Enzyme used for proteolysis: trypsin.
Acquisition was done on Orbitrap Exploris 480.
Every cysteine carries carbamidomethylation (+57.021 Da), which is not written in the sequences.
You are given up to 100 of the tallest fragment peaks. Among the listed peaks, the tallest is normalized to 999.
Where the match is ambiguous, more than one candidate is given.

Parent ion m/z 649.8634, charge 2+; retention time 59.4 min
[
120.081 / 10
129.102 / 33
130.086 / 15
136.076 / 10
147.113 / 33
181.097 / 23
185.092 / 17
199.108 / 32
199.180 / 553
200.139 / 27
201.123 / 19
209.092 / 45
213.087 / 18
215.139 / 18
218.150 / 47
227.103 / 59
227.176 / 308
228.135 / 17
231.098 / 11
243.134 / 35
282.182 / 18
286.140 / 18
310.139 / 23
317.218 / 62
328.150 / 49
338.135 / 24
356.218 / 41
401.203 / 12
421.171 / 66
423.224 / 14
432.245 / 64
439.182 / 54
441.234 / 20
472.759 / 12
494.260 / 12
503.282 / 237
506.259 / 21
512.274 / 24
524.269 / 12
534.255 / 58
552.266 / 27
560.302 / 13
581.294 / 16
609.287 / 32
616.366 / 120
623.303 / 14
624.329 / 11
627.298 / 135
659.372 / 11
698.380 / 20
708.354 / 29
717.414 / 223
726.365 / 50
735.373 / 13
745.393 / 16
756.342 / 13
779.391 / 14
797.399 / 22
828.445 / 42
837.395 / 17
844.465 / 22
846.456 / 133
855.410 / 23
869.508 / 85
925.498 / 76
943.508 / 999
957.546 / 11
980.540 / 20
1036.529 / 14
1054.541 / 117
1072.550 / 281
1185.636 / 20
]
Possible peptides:
1. LIEPETIADVAK (high)
Precursor error: -0.5 ppm
Residues the ladder does not order: none
Annotated peaks: [(943.508, "y9"), (199.180, "a2"), (227.176, "b2"), (1072.550, "y10"), (503.282, "y5"), (717.414, "y7"), (627.298, "internal-PETIAD"), (846.456, "y8"), (616.366, "y6"), (1054.541, "y10-H2O"), (925.498, "y9-H2O"), (432.245, "y4"), (317.218, "y3"), (227.103, "internal-EP"), (328.150, "internal-PET"), (218.150, "y2"), (209.092, "internal-EP-H2O"), (828.445, "y8-H2O"), (356.218, "b3"), (243.134, "internal-IE"), (129.102, "y1-H2O"), (147.113, "y1"), (199.108, "internal-EP-CO"), (200.139, "y2-H2O"), (512.274, "internal-PETIA"), (310.139, "internal-PET-H2O"), (1185.636, "y11"), (441.234, "internal-PETI"), (201.123, "y2-NH3"), (215.139, "internal-TI"), (213.087, "internal-ET-H2O"), (286.140, "internal-ADV"), (130.086, "y1-NH3"), (401.203, "internal-TIAD"), (231.098, "internal-ET")]